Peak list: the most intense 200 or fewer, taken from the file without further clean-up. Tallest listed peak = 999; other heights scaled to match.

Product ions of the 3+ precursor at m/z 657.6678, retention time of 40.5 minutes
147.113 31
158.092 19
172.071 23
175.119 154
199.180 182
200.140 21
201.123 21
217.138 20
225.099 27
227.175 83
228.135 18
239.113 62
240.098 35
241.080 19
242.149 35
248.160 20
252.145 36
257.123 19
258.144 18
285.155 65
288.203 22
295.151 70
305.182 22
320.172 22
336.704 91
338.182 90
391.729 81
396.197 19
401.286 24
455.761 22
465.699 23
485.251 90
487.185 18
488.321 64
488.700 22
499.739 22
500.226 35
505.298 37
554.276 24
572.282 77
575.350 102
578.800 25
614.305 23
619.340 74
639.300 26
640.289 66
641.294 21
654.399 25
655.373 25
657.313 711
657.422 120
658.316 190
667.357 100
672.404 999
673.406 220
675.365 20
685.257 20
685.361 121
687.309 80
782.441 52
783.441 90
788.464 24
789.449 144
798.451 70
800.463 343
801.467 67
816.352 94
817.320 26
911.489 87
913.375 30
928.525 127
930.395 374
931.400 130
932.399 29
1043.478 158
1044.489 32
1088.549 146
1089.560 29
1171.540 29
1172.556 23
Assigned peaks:
y1 175.119
y2 288.203
y3 401.286
y4 488.321
y5 575.350
y6 672.404
y6^2 336.704
y7 800.463
y8 928.525
b2 201.123
b3 338.182
b4 485.251
b5 572.282
b6 687.309
b7 816.352
b8 930.395
b8^2 465.699
b9 1043.478
b10 1171.540
y1-NH3 158.092
y6-H2O 654.399
y6-NH3 655.373
y7-NH3 783.441
y7-H2O^2 391.729
y8-NH3 911.489
y8-H2O^2 455.761
b3-H2O 320.172
b5-H2O 554.276
b8-NH3 913.375
internal-LL-CO 199.180
internal-NL-CO 200.140
internal-SH 225.099
internal-LL 227.175
internal-NL 228.135
internal-LQ 242.149
internal-QQ 257.123
y6 13C 673.406
y7 13C 801.467
b8 13C 931.400
b8 13C2 932.399
b9 13C 1044.489
Candidates, best first:
#1 ISHFSDENLQQPSSLLR: very strong, 99%
Explained intensity: 62% | Cleavages seen: 15 of 16 | From protein: U3 small nucleolar RNA-associated protein 20 (UTP20, P35194) | Taxon: Saccharomyces cerevisiae | Neutral mass: 1969.982 Da

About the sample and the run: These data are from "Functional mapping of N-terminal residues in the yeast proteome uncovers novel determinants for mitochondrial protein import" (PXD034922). Sample: Saccharomyces cerevisiae. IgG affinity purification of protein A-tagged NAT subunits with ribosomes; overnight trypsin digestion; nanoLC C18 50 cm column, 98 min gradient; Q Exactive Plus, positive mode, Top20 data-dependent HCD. Sample details: strain: BY4741; material: cells; genotype: ARD1-protein A tagged; treatment: bait Ard1p (NatA); extract: IgG affinity purification of translating ribosomes (sel-TRAP). Proteins were subjected to digestion with trypsin. Peptide fragmentation: HCD.